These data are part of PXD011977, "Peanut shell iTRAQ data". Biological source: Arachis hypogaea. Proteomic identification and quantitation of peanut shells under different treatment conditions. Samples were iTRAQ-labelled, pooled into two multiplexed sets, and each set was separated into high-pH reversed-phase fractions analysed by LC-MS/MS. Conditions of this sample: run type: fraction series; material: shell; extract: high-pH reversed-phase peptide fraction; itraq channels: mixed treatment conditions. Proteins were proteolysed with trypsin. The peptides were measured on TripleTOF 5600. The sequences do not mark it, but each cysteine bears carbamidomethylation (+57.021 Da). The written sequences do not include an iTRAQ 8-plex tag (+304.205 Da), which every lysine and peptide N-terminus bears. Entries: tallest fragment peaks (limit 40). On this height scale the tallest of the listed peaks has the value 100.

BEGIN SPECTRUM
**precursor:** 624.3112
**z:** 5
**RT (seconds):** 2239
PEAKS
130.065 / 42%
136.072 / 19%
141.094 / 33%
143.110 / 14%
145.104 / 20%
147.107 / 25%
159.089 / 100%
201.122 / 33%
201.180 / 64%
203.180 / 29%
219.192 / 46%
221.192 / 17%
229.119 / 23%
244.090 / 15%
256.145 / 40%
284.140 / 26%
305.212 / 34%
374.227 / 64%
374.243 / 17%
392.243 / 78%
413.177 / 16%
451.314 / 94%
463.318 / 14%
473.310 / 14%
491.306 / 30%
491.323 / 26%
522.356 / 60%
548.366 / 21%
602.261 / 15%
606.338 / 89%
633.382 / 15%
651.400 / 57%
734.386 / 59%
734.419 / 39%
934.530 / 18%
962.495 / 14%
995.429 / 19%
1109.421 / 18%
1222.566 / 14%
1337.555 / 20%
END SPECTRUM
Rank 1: SVDQIDLDTDRDNFMNPWEAK
Confidence: 90%
Alternative assignments: none close
Modifications: only the fixed ones; Matched intensity: 41%; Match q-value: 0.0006; Measured neutral mass: 3116.520 Da
Interpreted peaks:
- 451.314: y1
- 522.356: y2
- 651.400: y3
- 934.530: y5
- 392.243: b1
- 491.306: b2
- 606.338: b3
- 734.386: b4
- 962.495: b6
- 633.382: y3-H2O
- 473.310: b2-H2O
- 463.318: a2
- 305.212: whole tag